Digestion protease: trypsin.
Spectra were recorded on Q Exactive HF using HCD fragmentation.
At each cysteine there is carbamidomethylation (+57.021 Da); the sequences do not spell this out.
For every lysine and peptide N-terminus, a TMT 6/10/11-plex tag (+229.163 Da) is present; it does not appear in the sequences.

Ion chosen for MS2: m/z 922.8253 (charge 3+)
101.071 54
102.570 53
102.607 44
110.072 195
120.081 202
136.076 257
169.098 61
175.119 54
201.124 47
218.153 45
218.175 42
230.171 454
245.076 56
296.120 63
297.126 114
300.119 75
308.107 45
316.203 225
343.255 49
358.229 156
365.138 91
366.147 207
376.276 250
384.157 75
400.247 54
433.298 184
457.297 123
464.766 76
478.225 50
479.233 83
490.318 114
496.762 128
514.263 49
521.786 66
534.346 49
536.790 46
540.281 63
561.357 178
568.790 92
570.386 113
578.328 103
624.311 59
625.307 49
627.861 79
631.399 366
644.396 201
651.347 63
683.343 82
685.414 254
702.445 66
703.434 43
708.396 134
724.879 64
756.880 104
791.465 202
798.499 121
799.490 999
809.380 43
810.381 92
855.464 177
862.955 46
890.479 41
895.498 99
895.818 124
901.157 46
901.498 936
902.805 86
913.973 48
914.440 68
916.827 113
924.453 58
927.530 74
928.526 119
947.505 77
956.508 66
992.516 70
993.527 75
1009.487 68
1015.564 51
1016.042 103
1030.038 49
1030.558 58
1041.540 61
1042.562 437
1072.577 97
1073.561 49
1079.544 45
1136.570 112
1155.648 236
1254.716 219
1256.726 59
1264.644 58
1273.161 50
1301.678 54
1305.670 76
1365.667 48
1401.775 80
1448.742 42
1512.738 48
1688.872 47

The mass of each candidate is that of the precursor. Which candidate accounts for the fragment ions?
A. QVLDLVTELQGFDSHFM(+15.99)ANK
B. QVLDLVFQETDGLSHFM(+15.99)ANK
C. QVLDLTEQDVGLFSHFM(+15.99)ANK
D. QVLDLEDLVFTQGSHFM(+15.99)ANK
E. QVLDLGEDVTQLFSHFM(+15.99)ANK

Answer: D (QVLDLEDLVFTQGSHFM(+15.99)ANK). A count of matched b and y ions gives 17 for A, 17 for B, 17 for C, 30 for D and 17 for E.

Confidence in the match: 99%
Interpreted peaks: 101.07 immonium Q, 110.07 immonium H, 120.08 immonium F, 230.17 tag ion, 358.23 b1, 366.15 int FM(+15.99)A, 376.28 y1, 457.30 b2, 464.77 y6-CH4SO++, 490.32 y2, 496.76 y6++, 536.79 y8-CH4SO++, 540.28 y7++, 561.36 y3, 568.79 y8++, 570.39 b3, 624.31 y9-NH3++, 644.40 y4-CH4SO, 651.35 y10-CH4SO++, 683.34 y10++, 685.41 b4, 708.40 y4, 724.88 y11-CH4SO++, 756.88 y11++, 791.47 y5-CH4SO, 798.50 b5, 855.46 y5, 862.96 y13++, 916.83 precursor-H2O+++, 927.53 b6, 928.53 y6-CH4SO, 947.51 b15-H2O++, 956.51 b15++, 992.52 y6, 993.53 y6 isotope, 1030.04 b16++, 1041.54 y16++, 1042.56 b7, 1072.58 y8-CH4SO, 1079.54 y7, 1136.57 y8, 1155.65 b8, 1254.72 b9, 1264.64 y9, 1301.68 y10-CH4SO, 1365.67 y10, 1401.78 b10, 1448.74 y11-CH4SO, 1512.74 y11